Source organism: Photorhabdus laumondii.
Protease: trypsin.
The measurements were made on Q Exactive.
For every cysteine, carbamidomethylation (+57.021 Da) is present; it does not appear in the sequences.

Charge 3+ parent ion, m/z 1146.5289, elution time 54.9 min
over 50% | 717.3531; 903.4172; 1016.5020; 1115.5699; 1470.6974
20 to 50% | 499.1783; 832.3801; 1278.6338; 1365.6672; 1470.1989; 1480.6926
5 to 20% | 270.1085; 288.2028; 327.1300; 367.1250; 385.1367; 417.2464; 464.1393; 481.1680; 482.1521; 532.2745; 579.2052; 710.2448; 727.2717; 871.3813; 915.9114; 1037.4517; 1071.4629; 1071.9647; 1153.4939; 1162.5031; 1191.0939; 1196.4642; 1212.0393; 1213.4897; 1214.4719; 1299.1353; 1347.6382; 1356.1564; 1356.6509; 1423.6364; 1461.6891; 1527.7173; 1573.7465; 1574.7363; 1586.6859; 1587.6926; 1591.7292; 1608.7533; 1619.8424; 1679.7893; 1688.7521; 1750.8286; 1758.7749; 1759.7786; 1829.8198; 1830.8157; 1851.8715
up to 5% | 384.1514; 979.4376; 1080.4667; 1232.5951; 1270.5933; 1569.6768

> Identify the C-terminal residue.
R = arginine.

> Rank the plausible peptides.
DGPDNPMNSERPLYTAAQDSYVLADGQDELR
Confidence: 0.99

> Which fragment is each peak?
b3 at 270.1085 | y2 at 288.2028 | int PDN at 327.1300 | b4-H2O at 367.1250 | int GPDN at 384.1514 | b4 at 385.1367 | y3 at 417.2464 | b5-H2O at 481.1680 | b5-NH3 at 482.1521 | b5 at 499.1783 | y4 at 532.2745 | b6-NH3 at 579.2052 | b7-NH3 at 710.2448 | y6 at 717.3531 | b7 at 727.2717 | y7 at 832.3801 | b16-NH3++ at 871.3813 | y8 at 903.4172 | b18++ at 979.4376 | y9 at 1016.5020 | b20-H2O++ at 1071.4629 | b20-NH3++ at 1071.9647 | b20++ at 1080.4667 | y10 at 1115.5699 | b21-NH3++ at 1153.4939 | y21++ at 1191.0939 | b11-NH3 at 1196.4642 | b11 at 1213.4897 | y11 at 1278.6338 | y23++ at 1299.1353 | y24++ at 1356.1564 | y24++ isotope at 1356.6509 | y12 at 1365.6672 | b13 at 1423.6364 | y26-NH3++ at 1461.6891 | y26++ at 1470.1989 | y26++ isotope at 1470.6974 | y13 at 1480.6926 | b14-NH3 at 1569.6768 | b14 at 1586.6859 | b14 isotope at 1587.6926 | y14-NH3 at 1591.7292 | y14 at 1608.7533 | y15 at 1679.7893 | y16 at 1750.8286 | b16 at 1758.7749 | b16 isotope at 1759.7786 | b17 at 1829.8198 | b17 isotope at 1830.8157 | y17 at 1851.8715

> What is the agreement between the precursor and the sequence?
The error is +5.0 ppm, given a calculated m/z of 1146.5232.

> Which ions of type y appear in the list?
y2, y3, y4, y6, y7, y8, y9, y10, y11, y12, y13, y14, y15, y16, y17, y21, y23, y24 and y26.

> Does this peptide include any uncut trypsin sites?
The peptide contains none.